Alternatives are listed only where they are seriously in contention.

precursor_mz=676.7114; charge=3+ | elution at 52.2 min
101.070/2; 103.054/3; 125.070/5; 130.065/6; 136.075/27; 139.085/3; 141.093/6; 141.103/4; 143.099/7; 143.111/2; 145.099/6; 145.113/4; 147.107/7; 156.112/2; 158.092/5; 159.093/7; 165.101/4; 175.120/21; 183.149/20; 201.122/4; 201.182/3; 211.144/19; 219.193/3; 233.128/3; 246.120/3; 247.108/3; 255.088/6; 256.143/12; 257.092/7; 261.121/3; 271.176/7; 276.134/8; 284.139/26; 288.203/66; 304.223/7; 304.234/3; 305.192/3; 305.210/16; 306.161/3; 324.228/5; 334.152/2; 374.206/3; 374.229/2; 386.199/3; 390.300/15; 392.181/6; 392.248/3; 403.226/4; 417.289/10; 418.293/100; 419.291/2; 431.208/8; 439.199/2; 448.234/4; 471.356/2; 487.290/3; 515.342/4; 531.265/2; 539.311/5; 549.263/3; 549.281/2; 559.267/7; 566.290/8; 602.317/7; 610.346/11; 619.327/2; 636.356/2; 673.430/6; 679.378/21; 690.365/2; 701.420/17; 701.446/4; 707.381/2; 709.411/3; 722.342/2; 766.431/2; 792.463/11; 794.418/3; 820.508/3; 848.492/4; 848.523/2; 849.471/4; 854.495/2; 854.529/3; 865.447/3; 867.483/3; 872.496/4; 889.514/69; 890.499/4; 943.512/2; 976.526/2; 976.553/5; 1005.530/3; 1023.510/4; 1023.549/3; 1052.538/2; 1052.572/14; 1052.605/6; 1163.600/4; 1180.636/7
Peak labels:
175.120 y1
288.203 y2
403.226 y3
566.290 y4
679.378 y5
792.463 y6
889.514 y7
1052.572 y8
1180.636 y9
418.293 b1
515.342 b2
701.420 b3
848.492 b4
976.553 b5
158.092 y1-17
271.176 y2-17
386.199 y3-17
549.263 y4-17
872.496 y7-17
1163.600 y9-17
390.300 a1
673.430 a3
183.149 int PI-28
211.144 int PI
233.128 int YP-28
256.143 int PW-28
261.121 int YP
276.134 int FQ
284.139 int PW
306.161 int WF-28
324.228 int PII
334.152 int WF
374.206 int YPI
392.181 int IYD
431.208 int PWF
439.199 int FQY
487.290 int YPII
559.267 int PWFQ
602.317 int PIIYD
101.070 immonium Q
136.075 immonium Y
159.093 immonium W
305.210 intact tag
Sequences that fit: {"(itraq8)-IPWFQYPIIYDIR": "very strong, 99%"}
Share of listed intensity explained: 73%
Bond coverage: 12 of 12

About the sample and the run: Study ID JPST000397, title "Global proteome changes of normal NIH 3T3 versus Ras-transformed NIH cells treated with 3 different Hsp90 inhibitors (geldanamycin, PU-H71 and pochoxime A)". This one is from Mus musculus. Sample conditions: material: cultured fibroblast cells; time: 24 h treatment; medium: DMEM with 10% fetal bovine serum; mixed in run: normal NIH-3T3 and Ras-transformed NIH-3T3 cells treated with vehicle (DMSO), geldanamycin, PU-H71 or pochoxime A. Protease: trypsin. Instrument used: TripleTOF 5600.